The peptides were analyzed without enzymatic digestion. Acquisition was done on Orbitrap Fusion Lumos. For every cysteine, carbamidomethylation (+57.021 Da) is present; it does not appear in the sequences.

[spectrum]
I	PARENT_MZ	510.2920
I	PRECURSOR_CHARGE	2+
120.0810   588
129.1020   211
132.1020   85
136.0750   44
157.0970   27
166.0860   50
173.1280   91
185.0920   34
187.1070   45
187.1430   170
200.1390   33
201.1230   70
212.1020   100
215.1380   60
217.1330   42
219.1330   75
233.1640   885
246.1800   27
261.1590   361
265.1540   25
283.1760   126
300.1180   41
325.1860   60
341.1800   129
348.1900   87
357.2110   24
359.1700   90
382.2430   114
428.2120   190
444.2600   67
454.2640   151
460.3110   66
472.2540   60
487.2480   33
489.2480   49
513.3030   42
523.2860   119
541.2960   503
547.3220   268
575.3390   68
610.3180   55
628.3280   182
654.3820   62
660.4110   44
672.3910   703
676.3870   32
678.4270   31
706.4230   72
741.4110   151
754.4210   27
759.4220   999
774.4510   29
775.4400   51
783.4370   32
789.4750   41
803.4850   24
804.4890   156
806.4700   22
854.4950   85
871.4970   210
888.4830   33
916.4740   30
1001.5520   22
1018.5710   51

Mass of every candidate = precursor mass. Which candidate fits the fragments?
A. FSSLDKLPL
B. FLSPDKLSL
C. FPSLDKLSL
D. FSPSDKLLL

Answer: B

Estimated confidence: 99%
Fragment annotation: 132.1020 y1 | 219.1330 y2 | 460.3110 y4 | 575.3390 y5 | 672.3910 y6 | 759.4220 y7 | 261.1590 b2 | 348.1900 b3 | 888.4830 b8 | 201.1230 y2-H2O | 654.3820 y6-H2O | 741.4110 y7-H2O | 854.4950 y8-H2O | 783.4370 b7-H2O | 233.1640 a2 | 157.0970 int. SP-CO | 185.0920 int. SP | 300.1180 int. SPD | 341.1800 int. PDK | 357.2110 int. DKL | 428.2120 int. SPDK | 454.2640 int. PDKL | 541.2960 int. PDKLS | 120.0810 imm. F